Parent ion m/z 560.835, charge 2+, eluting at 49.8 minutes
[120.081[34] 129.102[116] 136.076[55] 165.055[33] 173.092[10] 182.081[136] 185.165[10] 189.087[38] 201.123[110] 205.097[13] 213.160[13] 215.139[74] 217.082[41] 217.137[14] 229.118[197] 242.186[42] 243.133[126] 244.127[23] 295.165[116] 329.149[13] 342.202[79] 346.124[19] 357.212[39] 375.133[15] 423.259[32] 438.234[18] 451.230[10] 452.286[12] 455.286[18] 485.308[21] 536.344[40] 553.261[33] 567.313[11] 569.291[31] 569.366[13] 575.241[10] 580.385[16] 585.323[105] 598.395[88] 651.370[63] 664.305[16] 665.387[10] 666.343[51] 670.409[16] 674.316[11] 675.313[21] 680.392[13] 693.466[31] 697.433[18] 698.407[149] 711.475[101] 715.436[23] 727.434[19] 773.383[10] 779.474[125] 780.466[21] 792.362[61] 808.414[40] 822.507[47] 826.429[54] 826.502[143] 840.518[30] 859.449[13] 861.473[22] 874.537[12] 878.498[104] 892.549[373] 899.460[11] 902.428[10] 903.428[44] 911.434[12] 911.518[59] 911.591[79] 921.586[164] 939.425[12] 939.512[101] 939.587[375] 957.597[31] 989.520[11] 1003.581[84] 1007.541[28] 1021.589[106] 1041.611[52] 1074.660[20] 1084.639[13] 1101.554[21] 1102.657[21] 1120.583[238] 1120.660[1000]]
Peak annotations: 182.081 -> y1; 295.165 -> y2; 423.259 -> y3; 536.344 -> y4; 651.370 -> y5; 892.549 -> y7; 1021.589 -> y8; 229.118 -> b2; 342.202 -> b3; 585.323 -> b5; 698.407 -> b6; 826.502 -> b7; 939.587 -> b8; 874.537 -> y7-H2O; 1003.581 -> y8-H2O; 452.286 -> b4-H2O; 567.313 -> b5-H2O; 680.392 -> b6-H2O; 201.123 -> a2; 670.409 -> a6; 911.591 -> a8; 1120.660 -> precursor; 215.139 -> EI-CO internal; 242.186 -> IK internal; 243.133 -> EI internal; 244.127 -> KD internal; 357.212 -> IKD internal; 485.308 -> KDIK internal; 136.076 -> Imm-Y
Assignment: VEIKDIKLY
Certainty: 99%
Competing matches: none close
Modified residues: none; Chemical formula: C53H89N11O15; Calculated mass: 1119.6540 Da; Backbone bonds with an ion: 8 of 8; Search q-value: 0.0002; From protein: Intermembrane lipid transfer protein VPS13D (VPS13D, Q5THJ4); Taxon: Homo sapiens; Order not shown by the fragments: none

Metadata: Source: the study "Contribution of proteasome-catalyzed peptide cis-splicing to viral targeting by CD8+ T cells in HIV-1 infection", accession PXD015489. Taxon: Homo sapiens. Peptides analyzed as is, no protease digest. The spectra were recorded on Orbitrap Fusion Lumos.